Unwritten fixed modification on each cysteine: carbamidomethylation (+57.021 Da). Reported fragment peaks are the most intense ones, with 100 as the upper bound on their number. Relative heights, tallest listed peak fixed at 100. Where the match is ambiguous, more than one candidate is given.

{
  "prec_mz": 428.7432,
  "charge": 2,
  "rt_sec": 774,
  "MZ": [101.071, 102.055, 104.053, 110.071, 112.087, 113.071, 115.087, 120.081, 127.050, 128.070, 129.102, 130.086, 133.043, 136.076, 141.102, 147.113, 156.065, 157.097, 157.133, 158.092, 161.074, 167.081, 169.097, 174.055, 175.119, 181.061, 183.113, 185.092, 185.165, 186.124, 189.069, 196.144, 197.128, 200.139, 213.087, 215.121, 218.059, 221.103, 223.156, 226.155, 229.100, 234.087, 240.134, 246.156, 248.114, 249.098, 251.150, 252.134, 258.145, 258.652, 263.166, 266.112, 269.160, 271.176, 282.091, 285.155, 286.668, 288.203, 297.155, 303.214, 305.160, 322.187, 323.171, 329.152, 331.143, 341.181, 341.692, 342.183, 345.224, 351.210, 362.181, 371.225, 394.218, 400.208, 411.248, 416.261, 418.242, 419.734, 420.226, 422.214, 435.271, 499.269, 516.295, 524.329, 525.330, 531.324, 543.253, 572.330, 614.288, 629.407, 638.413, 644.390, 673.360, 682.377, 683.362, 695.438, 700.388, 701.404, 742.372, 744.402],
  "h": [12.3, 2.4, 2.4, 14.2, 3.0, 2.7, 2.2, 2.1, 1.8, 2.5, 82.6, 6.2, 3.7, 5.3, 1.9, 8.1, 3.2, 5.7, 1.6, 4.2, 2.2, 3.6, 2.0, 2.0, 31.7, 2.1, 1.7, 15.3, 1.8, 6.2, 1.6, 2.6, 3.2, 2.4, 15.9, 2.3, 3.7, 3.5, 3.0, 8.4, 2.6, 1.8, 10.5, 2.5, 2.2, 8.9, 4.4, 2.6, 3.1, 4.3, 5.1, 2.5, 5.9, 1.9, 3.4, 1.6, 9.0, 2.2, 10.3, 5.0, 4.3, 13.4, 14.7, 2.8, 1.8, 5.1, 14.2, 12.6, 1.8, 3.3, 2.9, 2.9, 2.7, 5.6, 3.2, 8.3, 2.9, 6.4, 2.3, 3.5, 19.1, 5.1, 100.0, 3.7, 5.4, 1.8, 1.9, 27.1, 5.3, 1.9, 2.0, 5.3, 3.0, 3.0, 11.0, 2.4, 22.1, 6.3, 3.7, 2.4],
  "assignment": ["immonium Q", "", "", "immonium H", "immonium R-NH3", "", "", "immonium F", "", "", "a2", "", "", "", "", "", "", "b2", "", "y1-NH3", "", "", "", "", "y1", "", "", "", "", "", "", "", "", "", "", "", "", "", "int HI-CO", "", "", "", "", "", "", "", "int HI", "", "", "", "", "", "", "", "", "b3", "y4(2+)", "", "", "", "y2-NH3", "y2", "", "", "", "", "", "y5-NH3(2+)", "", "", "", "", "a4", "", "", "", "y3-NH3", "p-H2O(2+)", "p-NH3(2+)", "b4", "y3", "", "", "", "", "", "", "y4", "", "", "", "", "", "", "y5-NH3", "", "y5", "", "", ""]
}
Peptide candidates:
1) GVQHIFR (0.98)
Precursor mass error: +0.4 ppm | Matched intensity: 42% | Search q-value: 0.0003 | From protein: Striated muscle preferentially expressed protein kinase (SPEG, Q15772) | Protein positions: 1352-1358 | Order not shown by the fragments: G1-V2

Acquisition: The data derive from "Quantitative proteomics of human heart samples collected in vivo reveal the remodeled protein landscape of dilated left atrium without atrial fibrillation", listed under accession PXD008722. Sampled organism(s): Homo sapiens. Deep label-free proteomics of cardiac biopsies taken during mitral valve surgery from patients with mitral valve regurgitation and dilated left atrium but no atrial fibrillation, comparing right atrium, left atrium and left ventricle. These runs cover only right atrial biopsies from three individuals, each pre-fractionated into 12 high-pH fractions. Conditions of this sample: material: right atrium biopsy; clinical group: mitral valve regurgitation; fraction: 10. The protease here was trypsin. These are HCD spectra acquired on Q Exactive.